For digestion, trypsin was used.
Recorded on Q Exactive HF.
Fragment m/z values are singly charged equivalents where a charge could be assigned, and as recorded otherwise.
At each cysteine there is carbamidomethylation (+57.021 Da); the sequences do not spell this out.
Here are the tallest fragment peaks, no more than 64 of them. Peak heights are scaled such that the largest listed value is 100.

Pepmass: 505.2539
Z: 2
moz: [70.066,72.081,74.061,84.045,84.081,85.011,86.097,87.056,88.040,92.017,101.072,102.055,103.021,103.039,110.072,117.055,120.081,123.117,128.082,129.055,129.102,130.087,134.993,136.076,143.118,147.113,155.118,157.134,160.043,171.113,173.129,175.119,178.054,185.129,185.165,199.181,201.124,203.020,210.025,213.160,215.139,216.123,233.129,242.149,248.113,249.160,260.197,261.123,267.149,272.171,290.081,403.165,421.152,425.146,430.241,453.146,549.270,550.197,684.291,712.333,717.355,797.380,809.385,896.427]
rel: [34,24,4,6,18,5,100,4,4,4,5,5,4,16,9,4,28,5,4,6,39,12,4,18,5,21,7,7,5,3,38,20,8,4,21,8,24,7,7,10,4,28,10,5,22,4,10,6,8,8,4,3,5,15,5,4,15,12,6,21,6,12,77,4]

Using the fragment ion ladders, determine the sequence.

The precursor sits at m/z 505.2539 with charge 2+, so the neutral mass is 1008.493 Da.

The y series goes from the C-terminus, and its starting value is water plus a proton (19.018):
y1 147.113: +128.095 = K
y2 260.197: +113.084 = L/I
y4 549.270: +289.073 = possibly C(+57.02) + E (order not shown)
y5 712.333: +163.063 = Y
y6 809.385: +97.052 = P
y7 896.427: +87.042 = S
The last y ion falls 113.07 short of MH+, which corresponds to L/I

These steps get as far as LSPY{289.073}LK, leaving the gaps open. Leu and Ile weigh the same, so both are written L.

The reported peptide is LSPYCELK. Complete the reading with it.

289.073: C(cam)E, 289.073 by calculation
Total: 1008.495 Da calculated, 1008.493 Da from the precursor.

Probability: 99%
Fragment ions:
| m/z | ion |
|---|---|
| 70.066 | imm. P |
| 84.045 | imm. E-H2O |
| 84.081 | imm. K-NH3 |
| 86.097 | imm. L/I |
| 102.055 | imm. E |
| 129.102 | y1-H2O |
| 130.087 | y1-NH3 |
| 136.076 | imm. Y |
| 147.113 | y1 |
| 173.129 | a2 |
| 201.124 | b2 |
| 233.129 | internal-PY-CO |
| 260.197 | y2 |
| 261.123 | internal-PY |
| 290.081 | internal-CE |
| 403.165 | internal-CEL |
| 421.152 | internal-PYC |
| 453.146 | internal-YCE |
| 549.270 | y4 |
| 550.197 | internal-PYCE |
| 712.333 | y5 |
| 809.385 | y6 |
| 896.427 | y7 |